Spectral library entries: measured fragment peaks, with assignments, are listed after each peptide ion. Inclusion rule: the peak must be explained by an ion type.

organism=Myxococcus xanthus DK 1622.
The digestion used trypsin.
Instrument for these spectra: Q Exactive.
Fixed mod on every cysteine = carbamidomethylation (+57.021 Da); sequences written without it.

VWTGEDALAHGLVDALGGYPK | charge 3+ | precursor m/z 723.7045
159.077, 10 "internal TG";
159.092, 57 "immonium W";
171.113, 10 "internal GL";
187.071, 11 "internal GE";
226.155, 17 "y2-H2O";
244.166, 100 "y2";
258.161, 80 "a2";
286.155, 71 "b2";
300.156, 8 "internal DAL";
316.114, 9 "internal EDA";
407.231, 10 "y3";
464.250, 8 "y4";
521.273, 18 "y5";
613.831, 21 "y12++";
634.357, 10 "y6";
649.347, 8 "y13++";
705.397, 23 "y7";
741.413, 14 "y15++";
798.924, 11 "y16++";
820.423, 19 "y8";
883.451, 8 "y18-NH3++";
891.956, 31 "y18++";
919.487, 14 "y9";
933.475, 9 "y19-H2O++";
942.478, 70 "y19++";
1032.571, 10 "y10";
1035.526, 8 "y20++";
1089.595, 45 "y11";
1226.655, 39 "y12";
1297.686, 25 "y13"
Reliability: 99%

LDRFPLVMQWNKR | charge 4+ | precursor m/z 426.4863
120.081, 100 "immonium F";
159.092, 20 "immonium W";
175.119, 50 "y1";
183.150, 22 "internal PL-CO";
185.165, 18 "internal LV-CO";
201.123, 10 "a2";
203.121, 40 "internal VM-CO";
211.144, 15 "internal PL";
213.160, 17 "internal LV";
231.115, 11 "internal VM";
260.106, 19 "internal MQ";
266.648, 9 "b4++";
272.135, 10 "internal DR";
303.215, 12 "y2";
315.174, 38 "b5++";
357.688, 21 "y5-NH3++";
366.202, 9 "y5++";
385.218, 58 "b3";
417.256, 28 "y3";
419.203, 25 "internal DRF";
431.721, 55 "y6++";
481.256, 34 "y7++";
504.295, 22 "a4";
530.618, 11 "y12+++";
532.289, 80 "b4";
537.796, 10 "y8++";
601.347, 11 "a5";
603.337, 79 "y4";
629.340, 42 "b5";
731.394, 80 "y5";
742.426, 22 "b6";
862.436, 51 "y6";
961.505, 10 "y7"
Reliability: 99%

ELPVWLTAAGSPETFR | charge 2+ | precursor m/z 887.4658
159.092, 21 "immonium W";
169.134, 45 "internal PV-CO";
173.092, 4 "internal TA";
175.119, 14 "y1";
197.129, 38 "internal PV";
215.139, 20 "a2";
243.134, 18 "b2";
272.175, 8 "internal WL-CO";
300.168, 5 "internal WL";
322.176, 9 "b3-H2O";
340.187, 15 "b3";
383.208, 45 "internal PVW";
401.218, 5 "internal WLT";
411.260, 4 "a4";
421.244, 11 "b4-H2O";
423.236, 7 "y3";
439.256, 7 "b4";
496.293, 19 "internal LPVW";
597.339, 9 "a5";
607.325, 11 "b5-H2O";
625.334, 16 "b5";
649.331, 21 "y5";
659.330, 3 "y12-H2O++";
668.373, 5 "internal PVWLTA";
736.364, 13 "y6";
738.419, 6 "b6";
757.395, 6 "y14-H2O++";
766.397, 5 "y14++";
793.383, 60 "y7";
864.421, 55 "y8";
935.457, 44 "y9";
1018.494, 4 "y10-H2O";
1036.505, 100 "y10";
1149.591, 60 "y11";
1317.669, 4 "y12-H2O";
1335.668, 46 "y12";
1434.734, 5 "y13";
1531.797, 10 "y14"
Reliability: 99%

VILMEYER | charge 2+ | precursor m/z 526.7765
84.045, 4 "immonium E-H2O";
86.097, 100 "immonium L/I";
102.055, 3 "immonium E";
104.053, 3 "immonium M";
112.087, 3 "immonium R-NH3";
136.076, 9 "immonium Y";
158.092, 3 "y1-NH3";
175.119, 21 "y1";
185.165, 84 "a2";
213.160, 38 "b2";
217.137, 7 "internal LM-CO";
245.131, 4 "internal LM";
261.091, 2 "internal ME";
265.118, 2 "internal EY-CO";
287.136, 2 "y2-NH3";
293.114, 2 "internal EY";
326.244, 3 "b3";
374.174, 3 "internal LME";
450.197, 3 "y3-NH3";
467.225, 9 "y3";
596.267, 15 "y4";
727.308, 28 "y5";
840.392, 59 "y6";
953.470, 6 "y7"
Reliability: 99%

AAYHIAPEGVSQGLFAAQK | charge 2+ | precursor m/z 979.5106
136.076, 9 "immonium Y";
147.113, 6 "y1";
200.103, 3 "internal AQ";
223.155, 9 "internal HI-CO";
251.151, 12 "internal HI";
257.161, 7 "y2-H2O";
258.145, 10 "y2-NH3";
273.134, 5 "internal YH-CO";
275.172, 6 "y2";
301.129, 11 "internal YH";
322.188, 10 "internal HIA";
346.209, 13 "y3";
372.167, 4 "internal AYH";
383.191, 4 "internal PEGV";
414.214, 7 "internal YHI";
415.209, 41 "a4";
417.246, 13 "y4";
443.204, 100 "b4";
485.250, 7 "internal AYHI";
528.293, 34 "a5";
556.288, 80 "b5";
564.314, 15 "y5";
599.331, 10 "a6";
627.325, 71 "b6";
641.314, 9 "b13++";
677.395, 4 "y6";
734.419, 11 "y7";
826.940, 8 "y16++";
845.458, 3 "y8-NH3";
853.422, 4 "b8";
862.485, 2 "y8";
910.442, 2 "b9";
949.510, 15 "y9";
1009.508, 5 "b10";
1096.536, 2 "b11";
1105.600, 9 "y11";
1234.639, 4 "y12";
1281.620, 4 "b13";
1313.674, 5 "y13-H2O";
1314.673, 6 "y13-NH3";
1331.696, 100 "y13";
1385.707, 4 "y14-NH3";
1394.700, 8 "b14";
1402.735, 76 "y14";
1515.815, 21 "y15";
1541.770, 5 "b15";
1612.805, 5 "b16";
1683.854, 5 "b17"
Reliability: 99%